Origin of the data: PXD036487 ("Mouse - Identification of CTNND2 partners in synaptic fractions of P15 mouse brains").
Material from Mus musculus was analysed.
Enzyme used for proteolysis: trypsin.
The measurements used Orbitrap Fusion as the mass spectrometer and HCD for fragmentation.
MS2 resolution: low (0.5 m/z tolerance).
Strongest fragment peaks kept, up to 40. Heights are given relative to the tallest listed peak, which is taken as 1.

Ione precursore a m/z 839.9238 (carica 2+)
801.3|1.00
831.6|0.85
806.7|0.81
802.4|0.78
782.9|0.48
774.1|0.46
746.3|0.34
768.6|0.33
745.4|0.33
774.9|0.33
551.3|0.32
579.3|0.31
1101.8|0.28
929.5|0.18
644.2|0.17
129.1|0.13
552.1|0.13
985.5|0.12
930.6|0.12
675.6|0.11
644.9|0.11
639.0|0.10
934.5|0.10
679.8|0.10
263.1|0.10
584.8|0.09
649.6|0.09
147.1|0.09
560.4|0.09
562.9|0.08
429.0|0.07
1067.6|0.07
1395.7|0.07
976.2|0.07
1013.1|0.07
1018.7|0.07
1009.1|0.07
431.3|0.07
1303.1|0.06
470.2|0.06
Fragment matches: 147.1: y1 +K, 431.3: y3 +RK, 560.4: y4 +E, 745.4: y6 +AN, 929.5: y8 +AL, 644.2: y11^2+ +TEQ, 263.1: b2 +FD, 934.5: b8, 129.1: y1-18, 584.8: y10-18^2+, 930.6: y8 iso1
Call: FDETEQALANERKK
Chance of being right: 0.99
Share of listed intensity explained: 16% | Backbone bonds with an ion: 7 of 13 | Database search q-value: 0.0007 | Protein match: Probable ATP-dependent RNA helicase DDX46 (Ddx46, Q569Z5) | Neutral mass: 1677.833 Da | Residues whose order the peaks leave open: F1-D2, T4-Q6, A7-L8, A9-N10, R12-K13